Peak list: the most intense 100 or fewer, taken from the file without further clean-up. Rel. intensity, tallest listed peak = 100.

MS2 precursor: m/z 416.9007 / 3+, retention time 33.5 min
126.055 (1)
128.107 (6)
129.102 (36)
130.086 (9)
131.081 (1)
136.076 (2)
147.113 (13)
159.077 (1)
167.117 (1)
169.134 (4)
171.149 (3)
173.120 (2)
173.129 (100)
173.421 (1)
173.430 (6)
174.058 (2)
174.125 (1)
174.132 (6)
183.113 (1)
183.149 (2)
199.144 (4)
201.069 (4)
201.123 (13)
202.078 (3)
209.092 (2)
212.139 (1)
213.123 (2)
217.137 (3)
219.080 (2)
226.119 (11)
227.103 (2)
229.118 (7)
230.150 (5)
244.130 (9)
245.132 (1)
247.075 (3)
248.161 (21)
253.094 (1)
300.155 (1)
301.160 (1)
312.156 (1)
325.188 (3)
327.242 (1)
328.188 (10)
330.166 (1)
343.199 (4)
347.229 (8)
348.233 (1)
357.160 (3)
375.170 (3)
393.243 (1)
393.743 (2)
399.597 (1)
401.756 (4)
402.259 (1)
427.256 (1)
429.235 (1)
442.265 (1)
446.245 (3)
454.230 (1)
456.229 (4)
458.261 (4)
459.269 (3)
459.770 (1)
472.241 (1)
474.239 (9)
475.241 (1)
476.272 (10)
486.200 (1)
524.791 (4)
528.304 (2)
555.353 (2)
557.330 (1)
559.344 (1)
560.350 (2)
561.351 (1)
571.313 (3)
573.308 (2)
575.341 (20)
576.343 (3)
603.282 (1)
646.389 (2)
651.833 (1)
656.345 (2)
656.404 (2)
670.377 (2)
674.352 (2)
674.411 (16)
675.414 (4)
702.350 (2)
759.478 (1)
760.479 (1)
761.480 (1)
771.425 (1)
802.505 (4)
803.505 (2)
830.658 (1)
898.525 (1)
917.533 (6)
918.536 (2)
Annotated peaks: y1 = 147.113; y2 = 248.161; y3 = 347.229; y4 = 476.272; y5 = 575.341; y6 = 674.411; y7 = 802.505; y7++ = 401.756; y8 = 917.533; y9++ = 524.791; b2 = 201.123; b6 = 674.352; y1-H2O = 129.102; y1-NH3 = 130.086; y2-H2O = 230.150; y4-H2O = 458.261; y5-H2O = 557.330; y6-H2O = 656.404; y7-NH3++ = 393.243; b2-H2O = 183.113; b6-H2O = 656.345; a2 = 173.129; internal VV-CO = 171.149; internal VV = 199.144; internal LM-CO = 217.137; internal MD-CO = 219.080; internal VE = 229.118; internal DK = 244.130; internal LM = 245.132; internal MD = 247.075; internal EVT-H2O = 312.156; internal KVV = 327.242; internal VVE = 328.188; internal EVT = 330.166; internal DKV = 343.199; internal MDK = 375.170; internal VVEV = 427.256; internal VEVT = 429.235; internal DKVV = 442.265; internal MDKV = 474.239; y3 M+1 = 348.233; y7++ M+1 = 402.259; y4-H2O M+1 = 459.269; internal MDKV M+1 = 475.241; y5 M+1 = 576.343; y6 M+1 = 675.414; y7 M+1 = 803.505; y8 M+1 = 918.536
Sequence: SLMDKVVEVTK, 99%
Monoisotopic mass: 1247.6795 Da; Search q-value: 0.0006; Protein match: Phosphoglycerate kinase (pgk1, B5DFX8); Observed mass: 1247.680 Da

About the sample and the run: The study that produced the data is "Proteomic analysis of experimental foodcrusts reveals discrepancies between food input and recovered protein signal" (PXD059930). Cleaved with trypsin. The mass spectrometer used was Orbitrap Fusion, with HCD as the fragmentation method.